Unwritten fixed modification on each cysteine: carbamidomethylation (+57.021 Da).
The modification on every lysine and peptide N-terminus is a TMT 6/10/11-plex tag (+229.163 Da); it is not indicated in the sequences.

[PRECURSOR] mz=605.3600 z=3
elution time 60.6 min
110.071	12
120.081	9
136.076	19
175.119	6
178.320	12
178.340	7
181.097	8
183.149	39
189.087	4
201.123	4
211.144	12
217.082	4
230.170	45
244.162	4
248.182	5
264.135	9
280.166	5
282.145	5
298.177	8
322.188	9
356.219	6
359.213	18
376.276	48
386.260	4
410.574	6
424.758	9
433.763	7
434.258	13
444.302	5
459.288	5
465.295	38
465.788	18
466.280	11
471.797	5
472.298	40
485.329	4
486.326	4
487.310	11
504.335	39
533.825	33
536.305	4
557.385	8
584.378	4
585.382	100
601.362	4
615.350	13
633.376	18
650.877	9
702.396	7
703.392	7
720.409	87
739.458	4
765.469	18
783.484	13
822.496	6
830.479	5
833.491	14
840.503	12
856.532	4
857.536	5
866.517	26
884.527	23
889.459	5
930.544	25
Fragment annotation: b3 at 585.382 | y4 at 720.409 | y1 at 376.276 | cleaved tag at 230.170 | b2 at 472.298 | y2 at 504.335 | LP-CO internal at 183.149 | b6-H2O at 866.517 | y6 at 930.544 | b6 at 884.527 | b5-H2O at 765.469 | y3 at 633.376 | b1 at 359.213 | y5 at 833.491 | y9^2 at 615.350 | b5 at 783.484 | LP internal at 211.144 | y2-NH3 at 487.310 | PIS internal at 298.177 | a3 at 557.385 | y4-H2O at 702.396 | a2 at 444.302 | PIS-H2O internal at 280.166 | a6 iso1 at 857.536 | SE internal at 217.082 | a6 at 856.532 | y2-H2O at 486.326 | IS internal at 201.123 | SE-CO internal at 189.087
Possible identities:
#1 EILPTTPISEQK (confidence 99%)
Elemental formula: C76[13C]8H142N16[15N]2O25 | Theoretical neutral mass: 1813.0603 Da | Explained intensity: 67% | Bonds covered: 10 of 11 | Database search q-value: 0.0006 | From protein: Small ribosomal subunit protein uS3 (RPS3, P23396) | Organism: Homo sapiens | Measured neutral mass: 1813.058 Da | Termini: one end was not made by the enzyme | Residues the ladder does not order: P4-T5

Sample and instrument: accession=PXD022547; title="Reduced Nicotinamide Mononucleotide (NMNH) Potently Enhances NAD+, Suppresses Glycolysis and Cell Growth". Sample species: Homo sapiens. Recorded for this sample: material: cultured cells. Peptides were produced with trypsin as the protease. How were the spectra acquired? On Orbitrap Fusion Lumos, using HCD.